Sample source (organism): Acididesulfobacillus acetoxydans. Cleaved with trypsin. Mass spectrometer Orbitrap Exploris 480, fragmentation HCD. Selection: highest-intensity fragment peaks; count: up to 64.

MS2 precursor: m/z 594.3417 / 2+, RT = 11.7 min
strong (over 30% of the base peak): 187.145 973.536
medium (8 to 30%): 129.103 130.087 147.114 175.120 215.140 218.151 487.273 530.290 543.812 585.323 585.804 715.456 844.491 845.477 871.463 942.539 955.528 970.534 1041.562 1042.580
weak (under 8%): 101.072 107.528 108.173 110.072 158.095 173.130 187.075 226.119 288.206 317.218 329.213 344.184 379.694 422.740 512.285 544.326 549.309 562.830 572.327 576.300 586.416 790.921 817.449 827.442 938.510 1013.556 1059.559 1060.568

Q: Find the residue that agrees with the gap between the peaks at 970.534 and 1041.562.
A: Peak-to-peak difference 71.028; matches alanine (A), residue mass 71.037.

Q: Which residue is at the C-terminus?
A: Lysine, i.e. K.

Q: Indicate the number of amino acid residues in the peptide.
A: The peptide has 10 residues.

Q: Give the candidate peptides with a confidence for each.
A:
* TIEEERLVAK [firm, 99%]

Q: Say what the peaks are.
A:
129.10  y1-18
130.09  y1-17
147.11  y1
187.15  a2
215.14  b2
218.15  y2
317.22  y3
344.18  b3
379.69  b6(2+)
487.27  y8(2+)
512.29  b9-18(2+)
543.81  y9(2+)
585.32  parent-18(2+)
586.42  y5
715.46  y6
844.49  y7
871.46  b7
955.53  y8-18
970.53  b8
973.54  y8
1041.56  b9

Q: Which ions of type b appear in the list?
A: b2, b3, b6, b7, b8 and b9.